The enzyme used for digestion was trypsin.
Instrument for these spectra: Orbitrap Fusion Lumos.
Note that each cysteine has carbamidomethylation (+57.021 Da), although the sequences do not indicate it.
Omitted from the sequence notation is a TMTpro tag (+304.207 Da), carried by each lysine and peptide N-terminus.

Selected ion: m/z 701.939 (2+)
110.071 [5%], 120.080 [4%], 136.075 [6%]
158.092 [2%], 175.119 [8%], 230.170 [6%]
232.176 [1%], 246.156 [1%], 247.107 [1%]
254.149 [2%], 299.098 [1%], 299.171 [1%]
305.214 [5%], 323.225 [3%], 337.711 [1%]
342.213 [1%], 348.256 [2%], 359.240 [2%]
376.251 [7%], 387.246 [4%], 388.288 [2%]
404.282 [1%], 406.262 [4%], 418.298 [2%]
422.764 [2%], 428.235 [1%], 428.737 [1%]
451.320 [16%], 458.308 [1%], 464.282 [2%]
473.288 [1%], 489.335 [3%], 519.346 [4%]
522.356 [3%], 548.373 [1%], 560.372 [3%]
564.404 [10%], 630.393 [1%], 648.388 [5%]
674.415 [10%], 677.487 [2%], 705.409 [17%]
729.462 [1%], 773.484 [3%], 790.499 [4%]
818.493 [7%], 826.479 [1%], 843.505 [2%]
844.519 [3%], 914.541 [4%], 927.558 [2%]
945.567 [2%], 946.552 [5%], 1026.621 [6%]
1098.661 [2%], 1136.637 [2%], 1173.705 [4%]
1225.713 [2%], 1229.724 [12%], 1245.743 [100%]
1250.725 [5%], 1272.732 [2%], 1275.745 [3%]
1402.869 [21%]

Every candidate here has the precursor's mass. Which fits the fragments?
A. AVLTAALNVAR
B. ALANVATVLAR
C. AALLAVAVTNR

Answer: B, ALANVATVLAR.

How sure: 99%
Assigned peaks: 175.119 is y1, 246.156 is y2, 359.240 is y3, 458.308 is y4, 630.393 is y6, 729.462 is y7, 843.505 is y8, 914.541 is y9, 376.251 is b1, 489.335 is b2, 560.372 is b3, 674.415 is b4, 773.484 is b5, 844.519 is b6, 945.567 is b7, 158.092 is y1-NH3, 342.213 is y3-NH3, 826.479 is y8-NH3, 927.558 is b7-H2O, 1026.621 is b8-H2O, 348.256 is a1, 1402.869 is prec, 305.214 is cleaved tag
Probable co-eluting peptide: TLEGIQYDNSLLK (3+), giving 451.320 is y1, 519.346 is b2, 564.404 is y2, 648.388 is b3, 677.487 is y3, 705.409 is b4, 818.493 is b5, 946.552 is b6